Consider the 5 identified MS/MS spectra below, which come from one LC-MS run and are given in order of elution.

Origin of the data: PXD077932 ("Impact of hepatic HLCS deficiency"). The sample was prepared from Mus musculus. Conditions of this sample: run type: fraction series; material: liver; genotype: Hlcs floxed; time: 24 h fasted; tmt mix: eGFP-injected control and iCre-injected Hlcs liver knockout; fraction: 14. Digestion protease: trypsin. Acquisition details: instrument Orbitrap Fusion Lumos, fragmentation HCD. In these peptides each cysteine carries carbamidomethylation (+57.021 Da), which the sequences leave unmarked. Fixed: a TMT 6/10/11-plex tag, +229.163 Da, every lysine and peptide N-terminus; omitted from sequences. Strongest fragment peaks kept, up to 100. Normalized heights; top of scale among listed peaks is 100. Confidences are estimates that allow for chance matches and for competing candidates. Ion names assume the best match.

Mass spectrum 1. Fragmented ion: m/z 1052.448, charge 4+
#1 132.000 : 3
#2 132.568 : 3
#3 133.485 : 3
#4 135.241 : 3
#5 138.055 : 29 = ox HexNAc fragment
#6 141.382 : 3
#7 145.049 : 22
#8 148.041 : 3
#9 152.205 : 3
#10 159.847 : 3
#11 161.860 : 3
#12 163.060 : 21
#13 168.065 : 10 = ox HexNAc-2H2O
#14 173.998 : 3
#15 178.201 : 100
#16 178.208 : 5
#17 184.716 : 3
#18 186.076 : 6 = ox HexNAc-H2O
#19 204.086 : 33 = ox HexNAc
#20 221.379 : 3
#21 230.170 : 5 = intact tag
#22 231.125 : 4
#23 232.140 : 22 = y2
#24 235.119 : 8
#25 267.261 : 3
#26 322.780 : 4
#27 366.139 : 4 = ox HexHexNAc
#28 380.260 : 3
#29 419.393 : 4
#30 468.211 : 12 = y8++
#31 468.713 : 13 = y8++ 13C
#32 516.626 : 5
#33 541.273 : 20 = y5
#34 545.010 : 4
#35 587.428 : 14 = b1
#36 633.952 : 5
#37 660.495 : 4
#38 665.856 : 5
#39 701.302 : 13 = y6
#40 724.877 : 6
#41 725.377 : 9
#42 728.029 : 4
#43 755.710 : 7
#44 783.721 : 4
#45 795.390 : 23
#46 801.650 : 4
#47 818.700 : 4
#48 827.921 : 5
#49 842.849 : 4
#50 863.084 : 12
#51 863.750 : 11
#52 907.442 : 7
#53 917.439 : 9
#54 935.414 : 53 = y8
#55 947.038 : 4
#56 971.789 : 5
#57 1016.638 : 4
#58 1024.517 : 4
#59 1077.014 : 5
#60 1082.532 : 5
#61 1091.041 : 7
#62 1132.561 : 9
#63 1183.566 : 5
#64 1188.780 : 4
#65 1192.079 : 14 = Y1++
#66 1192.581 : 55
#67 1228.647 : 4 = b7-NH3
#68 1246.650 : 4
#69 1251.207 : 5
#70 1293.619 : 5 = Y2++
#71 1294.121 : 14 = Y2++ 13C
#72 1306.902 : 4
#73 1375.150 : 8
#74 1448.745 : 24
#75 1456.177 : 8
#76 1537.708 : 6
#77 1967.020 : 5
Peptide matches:
1) KPCN(+2026.69)ATDPHCPPDGR (strong)
Elemental formula: C161[13C]8H274N28[15N]2O88S2
Theoretical neutral mass: 4205.7538 Da
Backbone bonds with an ion: 5 of 14
Taxon: Mus musculus
Measured neutral mass: 4205.763 Da

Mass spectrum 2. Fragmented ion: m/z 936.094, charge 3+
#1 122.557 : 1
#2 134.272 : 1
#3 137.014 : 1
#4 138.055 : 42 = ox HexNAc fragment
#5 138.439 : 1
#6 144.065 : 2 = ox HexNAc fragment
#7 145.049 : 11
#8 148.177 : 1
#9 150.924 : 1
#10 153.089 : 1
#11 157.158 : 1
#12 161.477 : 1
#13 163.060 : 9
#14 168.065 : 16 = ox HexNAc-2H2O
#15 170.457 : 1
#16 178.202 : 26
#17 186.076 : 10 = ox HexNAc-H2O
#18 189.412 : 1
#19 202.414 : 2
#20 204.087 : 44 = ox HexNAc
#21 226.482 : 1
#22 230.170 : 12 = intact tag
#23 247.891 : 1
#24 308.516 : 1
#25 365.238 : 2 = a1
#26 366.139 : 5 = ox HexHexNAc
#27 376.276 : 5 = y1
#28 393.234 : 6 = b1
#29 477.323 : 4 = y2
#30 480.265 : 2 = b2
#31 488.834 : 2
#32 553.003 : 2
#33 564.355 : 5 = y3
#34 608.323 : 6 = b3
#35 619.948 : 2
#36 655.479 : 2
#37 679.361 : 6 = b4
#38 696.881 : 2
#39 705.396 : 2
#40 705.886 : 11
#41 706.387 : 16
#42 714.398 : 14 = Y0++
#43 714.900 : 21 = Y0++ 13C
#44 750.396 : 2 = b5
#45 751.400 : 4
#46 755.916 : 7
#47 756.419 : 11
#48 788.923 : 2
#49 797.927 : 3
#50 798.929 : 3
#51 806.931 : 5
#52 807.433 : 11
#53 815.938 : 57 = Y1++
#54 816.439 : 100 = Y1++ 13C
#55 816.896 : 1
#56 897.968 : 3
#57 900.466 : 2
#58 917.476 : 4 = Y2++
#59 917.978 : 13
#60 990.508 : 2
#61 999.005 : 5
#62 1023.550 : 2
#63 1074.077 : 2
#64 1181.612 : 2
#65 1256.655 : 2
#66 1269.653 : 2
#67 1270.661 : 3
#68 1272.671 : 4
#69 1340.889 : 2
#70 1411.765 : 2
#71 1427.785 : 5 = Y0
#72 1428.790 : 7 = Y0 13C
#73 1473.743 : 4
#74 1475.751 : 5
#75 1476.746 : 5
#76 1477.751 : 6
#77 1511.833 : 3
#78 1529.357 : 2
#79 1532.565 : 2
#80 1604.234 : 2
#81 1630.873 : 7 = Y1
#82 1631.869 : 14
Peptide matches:
1) YSQAAN(+1378.48)STK (strong)
Elemental formula: C108[13C]8H190N16[15N]2O60
Theoretical neutral mass: 2805.2579 Da
Backbone bonds with an ion: 8 of 8
Taxon: Mus musculus
Measured neutral mass: 2805.260 Da

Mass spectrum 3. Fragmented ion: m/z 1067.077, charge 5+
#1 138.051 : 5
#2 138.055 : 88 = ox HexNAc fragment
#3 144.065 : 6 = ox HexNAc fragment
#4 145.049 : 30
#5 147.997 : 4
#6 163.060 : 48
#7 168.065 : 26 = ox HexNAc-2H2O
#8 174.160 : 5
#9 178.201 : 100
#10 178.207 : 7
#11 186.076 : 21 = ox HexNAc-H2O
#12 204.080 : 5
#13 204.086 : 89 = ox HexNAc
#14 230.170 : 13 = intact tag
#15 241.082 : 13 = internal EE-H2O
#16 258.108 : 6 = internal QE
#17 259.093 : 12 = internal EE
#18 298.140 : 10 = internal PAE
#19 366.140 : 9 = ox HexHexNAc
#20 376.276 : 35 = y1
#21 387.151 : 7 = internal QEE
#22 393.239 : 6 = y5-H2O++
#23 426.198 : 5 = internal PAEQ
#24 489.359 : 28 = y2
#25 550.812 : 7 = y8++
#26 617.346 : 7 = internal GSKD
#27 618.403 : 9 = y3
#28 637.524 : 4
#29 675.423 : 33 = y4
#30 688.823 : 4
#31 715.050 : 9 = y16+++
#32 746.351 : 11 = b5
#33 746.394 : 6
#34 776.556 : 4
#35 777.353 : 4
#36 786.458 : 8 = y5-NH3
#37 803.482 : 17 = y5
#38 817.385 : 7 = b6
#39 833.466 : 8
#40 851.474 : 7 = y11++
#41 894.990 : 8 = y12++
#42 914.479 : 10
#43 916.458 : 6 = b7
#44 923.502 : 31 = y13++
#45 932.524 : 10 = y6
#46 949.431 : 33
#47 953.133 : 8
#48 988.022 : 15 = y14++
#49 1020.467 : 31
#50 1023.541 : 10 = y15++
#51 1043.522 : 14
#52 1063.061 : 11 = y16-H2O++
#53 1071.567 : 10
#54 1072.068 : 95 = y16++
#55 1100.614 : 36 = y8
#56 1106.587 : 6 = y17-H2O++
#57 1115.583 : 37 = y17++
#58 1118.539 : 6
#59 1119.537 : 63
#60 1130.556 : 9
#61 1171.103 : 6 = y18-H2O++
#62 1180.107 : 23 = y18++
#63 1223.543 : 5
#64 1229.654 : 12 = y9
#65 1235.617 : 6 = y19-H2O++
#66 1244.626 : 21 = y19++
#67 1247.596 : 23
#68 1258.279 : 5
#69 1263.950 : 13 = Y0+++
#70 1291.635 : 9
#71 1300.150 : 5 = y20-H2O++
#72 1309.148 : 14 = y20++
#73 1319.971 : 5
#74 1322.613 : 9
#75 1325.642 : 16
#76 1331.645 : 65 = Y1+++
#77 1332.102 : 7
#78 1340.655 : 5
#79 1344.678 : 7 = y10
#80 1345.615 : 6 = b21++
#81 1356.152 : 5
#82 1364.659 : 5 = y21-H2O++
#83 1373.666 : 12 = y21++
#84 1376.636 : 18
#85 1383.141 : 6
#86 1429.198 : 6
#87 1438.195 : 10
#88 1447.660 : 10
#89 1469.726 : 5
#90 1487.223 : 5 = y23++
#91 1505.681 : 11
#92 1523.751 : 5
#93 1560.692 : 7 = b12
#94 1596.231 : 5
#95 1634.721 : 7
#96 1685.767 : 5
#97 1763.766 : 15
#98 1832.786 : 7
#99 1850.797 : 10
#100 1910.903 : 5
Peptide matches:
1) EN(+1540.53)GTDAVQEEEESPAEGSKDEPAEQGELK selected as M+1 (strong)
Elemental formula: C207[13C]12H352N39[15N]3O109
Theoretical neutral mass: 5329.3606 Da
Backbone bonds with an ion: 23 of 28
Taxon: Mus musculus
Measured neutral mass: 5330.349 Da (M+1 peak)

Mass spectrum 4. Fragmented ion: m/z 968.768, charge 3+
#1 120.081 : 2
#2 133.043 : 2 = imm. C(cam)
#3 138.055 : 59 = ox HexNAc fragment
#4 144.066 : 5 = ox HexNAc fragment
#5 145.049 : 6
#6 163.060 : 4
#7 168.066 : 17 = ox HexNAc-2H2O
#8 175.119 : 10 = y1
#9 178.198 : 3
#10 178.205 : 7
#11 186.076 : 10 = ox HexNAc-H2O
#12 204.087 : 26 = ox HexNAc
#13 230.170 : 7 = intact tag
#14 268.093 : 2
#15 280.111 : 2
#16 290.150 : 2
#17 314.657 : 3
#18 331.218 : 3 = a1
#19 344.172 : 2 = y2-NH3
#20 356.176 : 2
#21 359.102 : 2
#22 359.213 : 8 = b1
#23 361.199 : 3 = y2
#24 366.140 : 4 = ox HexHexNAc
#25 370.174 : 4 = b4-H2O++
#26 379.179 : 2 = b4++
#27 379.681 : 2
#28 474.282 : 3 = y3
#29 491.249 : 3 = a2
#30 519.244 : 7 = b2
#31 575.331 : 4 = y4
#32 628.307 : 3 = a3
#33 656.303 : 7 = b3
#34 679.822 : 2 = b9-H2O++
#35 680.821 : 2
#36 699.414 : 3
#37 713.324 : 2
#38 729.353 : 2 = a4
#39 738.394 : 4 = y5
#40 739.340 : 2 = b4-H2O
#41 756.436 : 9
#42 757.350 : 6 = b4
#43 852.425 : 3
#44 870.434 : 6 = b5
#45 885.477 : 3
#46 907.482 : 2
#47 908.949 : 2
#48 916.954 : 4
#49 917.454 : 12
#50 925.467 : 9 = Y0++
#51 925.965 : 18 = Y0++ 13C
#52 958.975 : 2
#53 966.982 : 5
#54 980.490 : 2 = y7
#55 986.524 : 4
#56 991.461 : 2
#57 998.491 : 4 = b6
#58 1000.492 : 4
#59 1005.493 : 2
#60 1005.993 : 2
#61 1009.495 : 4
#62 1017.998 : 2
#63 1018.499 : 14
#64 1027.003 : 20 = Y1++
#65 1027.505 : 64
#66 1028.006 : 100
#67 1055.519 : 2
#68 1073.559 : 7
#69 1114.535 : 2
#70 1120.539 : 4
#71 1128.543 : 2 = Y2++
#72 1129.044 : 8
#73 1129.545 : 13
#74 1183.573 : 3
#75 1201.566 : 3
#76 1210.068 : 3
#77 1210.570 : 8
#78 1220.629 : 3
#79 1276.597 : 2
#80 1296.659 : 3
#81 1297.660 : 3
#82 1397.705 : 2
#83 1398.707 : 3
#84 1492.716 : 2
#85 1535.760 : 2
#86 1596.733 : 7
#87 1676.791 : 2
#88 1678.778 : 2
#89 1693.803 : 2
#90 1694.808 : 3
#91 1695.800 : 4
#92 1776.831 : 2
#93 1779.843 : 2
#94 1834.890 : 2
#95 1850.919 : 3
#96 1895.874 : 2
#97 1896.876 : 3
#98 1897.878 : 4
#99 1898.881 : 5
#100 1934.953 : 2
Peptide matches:
1) ECHTIQN(+1054.37)YTLWR (strong)
Elemental formula: C119[13C]4H191N24[15N]O53S
Theoretical neutral mass: 2903.2844 Da
Backbone bonds with an ion: 11 of 11
Taxon: Mus musculus
Measured neutral mass: 2903.282 Da

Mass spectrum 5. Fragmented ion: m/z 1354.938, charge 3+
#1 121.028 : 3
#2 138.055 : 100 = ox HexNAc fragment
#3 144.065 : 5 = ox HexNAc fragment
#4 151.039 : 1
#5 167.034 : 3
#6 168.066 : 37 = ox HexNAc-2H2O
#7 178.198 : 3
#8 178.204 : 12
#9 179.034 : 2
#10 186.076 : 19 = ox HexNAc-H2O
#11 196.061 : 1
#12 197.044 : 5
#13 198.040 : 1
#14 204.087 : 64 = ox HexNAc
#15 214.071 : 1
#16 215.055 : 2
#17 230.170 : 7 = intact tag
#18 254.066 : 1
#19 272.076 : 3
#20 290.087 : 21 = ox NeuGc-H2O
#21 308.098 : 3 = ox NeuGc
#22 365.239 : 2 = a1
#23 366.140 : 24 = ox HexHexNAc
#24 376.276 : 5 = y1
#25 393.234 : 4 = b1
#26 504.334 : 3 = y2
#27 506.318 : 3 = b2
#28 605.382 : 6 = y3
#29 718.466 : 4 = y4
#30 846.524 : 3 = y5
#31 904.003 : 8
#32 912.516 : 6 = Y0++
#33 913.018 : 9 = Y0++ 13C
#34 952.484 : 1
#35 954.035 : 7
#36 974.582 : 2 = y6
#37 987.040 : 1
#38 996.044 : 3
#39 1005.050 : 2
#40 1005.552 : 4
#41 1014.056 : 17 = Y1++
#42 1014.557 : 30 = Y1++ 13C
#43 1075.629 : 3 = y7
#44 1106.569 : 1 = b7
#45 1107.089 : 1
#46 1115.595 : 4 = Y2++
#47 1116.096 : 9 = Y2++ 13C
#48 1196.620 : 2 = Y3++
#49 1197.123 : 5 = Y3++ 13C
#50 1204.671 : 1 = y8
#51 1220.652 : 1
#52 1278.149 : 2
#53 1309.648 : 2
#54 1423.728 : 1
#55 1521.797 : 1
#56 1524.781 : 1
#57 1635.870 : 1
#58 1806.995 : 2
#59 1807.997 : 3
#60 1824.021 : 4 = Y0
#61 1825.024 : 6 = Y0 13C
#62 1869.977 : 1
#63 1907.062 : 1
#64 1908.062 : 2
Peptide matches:
1) YLN(+2236.76)ETQQLTQK selected as M+2 (strong)
Elemental formula: C159[13C]8H272N24[15N]2O88
Theoretical neutral mass: 4059.7817 Da
Backbone bonds with an ion: 10 of 10
Taxon: Mus musculus
Measured neutral mass: 4061.792 Da (M+2 peak)